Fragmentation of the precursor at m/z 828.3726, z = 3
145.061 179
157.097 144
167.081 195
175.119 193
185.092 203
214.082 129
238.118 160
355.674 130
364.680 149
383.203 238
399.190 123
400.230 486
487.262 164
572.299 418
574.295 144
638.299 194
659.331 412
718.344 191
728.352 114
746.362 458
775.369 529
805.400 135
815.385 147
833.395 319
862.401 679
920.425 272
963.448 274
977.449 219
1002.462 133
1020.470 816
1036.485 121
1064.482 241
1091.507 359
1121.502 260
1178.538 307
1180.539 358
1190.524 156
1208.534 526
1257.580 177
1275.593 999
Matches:
- [TMT6plex]-GGGGNSSSSGSGSPSAGTSGGSSSPGAR (99%)
Modified residues: a TMT 6/10/11-plex tag on the N-terminus; Bond coverage: 20 of 27; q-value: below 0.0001; Protein match: Aspartyl/asparaginyl beta-hydroxylase (ASPH, A0A3Q2LSJ6); Stretches of unproven order: G1-N5, G21-S22, P25-A27
Assigned peaks:
175.119 y1
400.230 y4
487.262 y5
574.295 y6
718.344 y8
775.369 y9
862.401 y10
963.448 y11
1020.470 y12
1091.507 y13
1178.538 y14
1275.593 y15
638.299 y15(2+)
572.299 b5
659.331 b6
746.362 b7
833.395 b8
920.425 b9
977.449 b10
1064.482 b11
1121.502 b12
1208.534 b13
383.203 y4-NH3
1002.462 y12-H2O
1257.580 y15-H2O
728.352 b7-H2O
815.385 b8-H2O
1190.524 b13-H2O
805.400 a8
1036.485 a11
1180.539 a13
145.061 int. SG
157.097 int. SP-CO
167.081 int. SP-H2O
185.092 int. SP

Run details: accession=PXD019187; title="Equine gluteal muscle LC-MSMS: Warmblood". Organism(s): Equus caballus. Experimental condition: strain: Warmblood; material: gluteus medius muscle; mixed groups: myofibrillar myopathy and control horses in one TMT10 set; extract: RIPA buffer protein extract, tryptic peptides. Cleaved with trypsin. The spectra were recorded on Q Exactive HF.